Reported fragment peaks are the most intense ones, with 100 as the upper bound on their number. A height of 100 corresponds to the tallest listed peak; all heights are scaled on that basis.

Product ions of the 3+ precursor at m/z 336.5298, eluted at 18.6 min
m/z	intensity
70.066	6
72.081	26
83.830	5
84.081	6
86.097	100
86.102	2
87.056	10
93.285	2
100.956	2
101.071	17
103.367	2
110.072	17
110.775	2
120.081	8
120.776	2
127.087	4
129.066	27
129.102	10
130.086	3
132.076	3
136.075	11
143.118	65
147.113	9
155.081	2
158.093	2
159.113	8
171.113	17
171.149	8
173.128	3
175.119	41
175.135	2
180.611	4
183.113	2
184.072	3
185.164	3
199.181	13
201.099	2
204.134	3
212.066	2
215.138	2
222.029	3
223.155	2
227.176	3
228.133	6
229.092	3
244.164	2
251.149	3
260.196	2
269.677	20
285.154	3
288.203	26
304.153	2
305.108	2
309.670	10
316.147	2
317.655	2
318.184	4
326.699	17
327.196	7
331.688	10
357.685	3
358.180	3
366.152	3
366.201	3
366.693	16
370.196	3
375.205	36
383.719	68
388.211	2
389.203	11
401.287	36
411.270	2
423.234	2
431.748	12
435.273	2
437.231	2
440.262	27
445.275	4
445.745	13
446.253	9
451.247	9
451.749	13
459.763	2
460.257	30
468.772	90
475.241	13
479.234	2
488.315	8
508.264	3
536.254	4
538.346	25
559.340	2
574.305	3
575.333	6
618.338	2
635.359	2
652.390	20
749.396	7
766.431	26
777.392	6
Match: AGLNNHLIR, probability 0.99
Elemental formula: C43H74N16O12
Calculated mass: 1006.5672 Da
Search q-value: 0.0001
Source protein: Uncharacterized protein (PSYICH_LOCUS2310, A0A9P0G453)
Residues: 196-204
Species: Psylliodes chrysocephalus
Order not fixed by the main ion series: none
Peak identities:
- 86.10: immonium L/I
- 87.06: immonium N
- 101.07: a2+
- 110.07: immonium H
- 129.07: b2+
- 143.12: int(GL-CO)
- 158.09: y1-NH3+
- 171.11: int(GL)
- 175.12: y1+
- 199.18: int(LI-CO)
- 201.10: int(NN-CO)
- 223.16: int(HL-CO)
- 227.18: int(LI)
- 228.13: int(LN)
- 229.09: int(NN)
- 251.15: int(HL)
- 269.68: y4++
- 285.15: int(GLN)
- 288.20: y2+
- 304.15: b6++
- 318.18: y5-NH3++
- 326.70: y5++
- 366.15: int(NNH)
- 375.21: y6-NH3++
- 383.72: y6++
- 401.29: y3+
- 431.75: y7-NH3++
- 440.26: y7++
- 460.26: y8-NH3++
- 468.77: y8++
- 479.23: int(LNNH)
- 538.35: y4+
- 635.36: y5-NH3+
- 652.39: y5+
- 766.43: y6+

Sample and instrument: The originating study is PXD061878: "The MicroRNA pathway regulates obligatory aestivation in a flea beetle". Source organism: Psylliodes chrysocephalus. Sample details: material: whole body, adult females (pool of 4). Enzymatic digestion was performed using trypsin. The peptide ions were fragmented by HCD; the mass spectrometer was Q Exactive.